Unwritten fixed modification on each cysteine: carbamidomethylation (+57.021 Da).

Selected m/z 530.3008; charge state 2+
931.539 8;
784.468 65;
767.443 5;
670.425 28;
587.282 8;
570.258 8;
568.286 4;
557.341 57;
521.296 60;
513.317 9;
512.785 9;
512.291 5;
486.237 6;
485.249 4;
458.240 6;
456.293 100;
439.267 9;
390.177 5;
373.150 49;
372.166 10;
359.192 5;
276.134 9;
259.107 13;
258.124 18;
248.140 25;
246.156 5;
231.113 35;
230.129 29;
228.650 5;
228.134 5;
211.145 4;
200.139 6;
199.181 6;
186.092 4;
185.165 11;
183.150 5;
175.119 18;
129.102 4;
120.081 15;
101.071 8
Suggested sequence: QFNLTPLAR (99%)
Mods: none | Formula: C48H78N14O13 | Monoisotopic mass: 1058.5873 Da | Intensity explained: 80% | Backbone bonds with an ion: 7 of 8 | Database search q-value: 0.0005 | Protein match: acetyl-CoA C-acyltransferase (C7S16_2904, A0AAW9D2B2) | Location: 273-281 | Neutral mass: 1058.587 Da | Order taken from the database: P6-L7
Peak assignments: y4 (456.293), y7 (784.468), precursor-H2O^2 (521.296), y5 (557.341), b3-NH3 (373.150), y6 (670.425), a2 (248.140), y1 (175.119), b2-H2O (258.124), imm. F (120.081), b2-NH3 (259.107), b3-H2O (372.166), y4-NH3 (439.267), b2 (276.134), y8 (931.539), a1 (101.071), b5-NH3 (587.282), NL-CO internal (200.139), b4-NH3 (486.237), b3 (390.177), y2 (246.156), y7-NH3 (767.443), NL internal (228.134), PL-CO internal (183.150), y4^2 (228.650), b4-H2O (485.249), PL internal (211.145)

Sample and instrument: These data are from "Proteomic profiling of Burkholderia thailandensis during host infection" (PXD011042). Species in the dataset: Homo sapiens and Burkholderia thailandensis. Recorded for this sample: extract: total lysate (input); fraction: gel band 9. Protein cleavage by trypsin. Recorded on Q Exactive.